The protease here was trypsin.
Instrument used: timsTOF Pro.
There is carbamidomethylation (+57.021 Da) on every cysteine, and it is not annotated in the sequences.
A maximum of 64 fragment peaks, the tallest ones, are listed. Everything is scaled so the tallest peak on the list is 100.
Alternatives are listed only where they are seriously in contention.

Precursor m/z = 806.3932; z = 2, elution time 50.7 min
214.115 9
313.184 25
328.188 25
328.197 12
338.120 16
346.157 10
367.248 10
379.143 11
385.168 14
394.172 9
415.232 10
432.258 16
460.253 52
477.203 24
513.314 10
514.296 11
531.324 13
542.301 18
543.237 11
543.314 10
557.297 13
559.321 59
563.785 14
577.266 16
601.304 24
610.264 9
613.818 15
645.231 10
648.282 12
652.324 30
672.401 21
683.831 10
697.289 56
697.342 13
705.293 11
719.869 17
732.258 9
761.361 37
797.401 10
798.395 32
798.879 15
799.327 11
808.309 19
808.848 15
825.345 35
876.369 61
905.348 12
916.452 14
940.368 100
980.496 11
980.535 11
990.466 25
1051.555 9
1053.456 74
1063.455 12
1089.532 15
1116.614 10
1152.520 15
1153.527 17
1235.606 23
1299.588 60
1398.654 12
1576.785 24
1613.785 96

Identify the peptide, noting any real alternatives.
NVVFVIDQSGSM[+15.9949]SGR
Confidence: firm
Close rivals: none in contention

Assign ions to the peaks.
940.368 -> y9, 1053.456 -> y10, 876.369 -> y9-64, 1299.588 -> y12, 559.321 -> b5, 697.289 -> y7, 460.253 -> b4, 825.345 -> y8, 313.184 -> b3, 672.401 -> b6, 808.309 -> y8-17, 1153.527 -> y11 13C, 432.258 -> a4, 1152.520 -> y11, 531.324 -> a5, 1398.654 -> y13, 214.115 -> b2, 610.264 -> y6

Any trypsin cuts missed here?
The peptide contains none.

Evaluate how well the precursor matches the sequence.
A theoretical m/z of 806.3934 puts the error at -0.3 ppm.